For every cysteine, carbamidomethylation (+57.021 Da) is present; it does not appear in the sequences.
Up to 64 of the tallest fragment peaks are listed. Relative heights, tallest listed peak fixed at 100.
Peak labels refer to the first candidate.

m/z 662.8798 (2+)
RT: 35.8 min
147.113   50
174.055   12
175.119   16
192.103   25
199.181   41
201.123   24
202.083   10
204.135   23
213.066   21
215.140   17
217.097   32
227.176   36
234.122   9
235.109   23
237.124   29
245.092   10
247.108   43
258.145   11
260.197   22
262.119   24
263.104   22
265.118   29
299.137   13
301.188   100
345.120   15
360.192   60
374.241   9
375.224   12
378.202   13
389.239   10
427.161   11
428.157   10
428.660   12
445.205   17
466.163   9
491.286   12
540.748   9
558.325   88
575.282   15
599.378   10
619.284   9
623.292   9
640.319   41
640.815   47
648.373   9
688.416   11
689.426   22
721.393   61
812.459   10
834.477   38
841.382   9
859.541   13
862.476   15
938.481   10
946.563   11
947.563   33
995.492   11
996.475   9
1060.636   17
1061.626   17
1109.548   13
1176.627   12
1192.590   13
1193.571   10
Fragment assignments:
y1 +K 147.113
y2 +L 260.197
y3 +N 374.241
y5 +PS 558.325
y6 +Y 721.393
y7 +L 834.477
y8 +L 947.563
y9 +L 1060.636
b2 +YT 265.118
b3 +L 378.202
b4 +L 491.286
b2-H2O 247.108
b3-H2O 360.192
a2 237.124
internal PSN 299.137
Sequences that fit:
* YTLLLYPSNLK (prob. 0.99)
Explained intensity: 37% | Backbone bonds with an ion: 8 of 10 | Neutral mass: 1323.745 Da | Stretches of unproven order: Y1-T2, P7-S8

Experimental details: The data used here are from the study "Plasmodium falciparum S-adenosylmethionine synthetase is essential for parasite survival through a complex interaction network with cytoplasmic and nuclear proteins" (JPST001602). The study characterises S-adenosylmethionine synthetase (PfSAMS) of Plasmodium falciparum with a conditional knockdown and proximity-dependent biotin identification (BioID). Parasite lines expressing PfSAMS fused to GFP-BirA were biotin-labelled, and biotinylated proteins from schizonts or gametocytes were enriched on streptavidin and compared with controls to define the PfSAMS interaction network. Digest: trypsin. These are HCD spectra.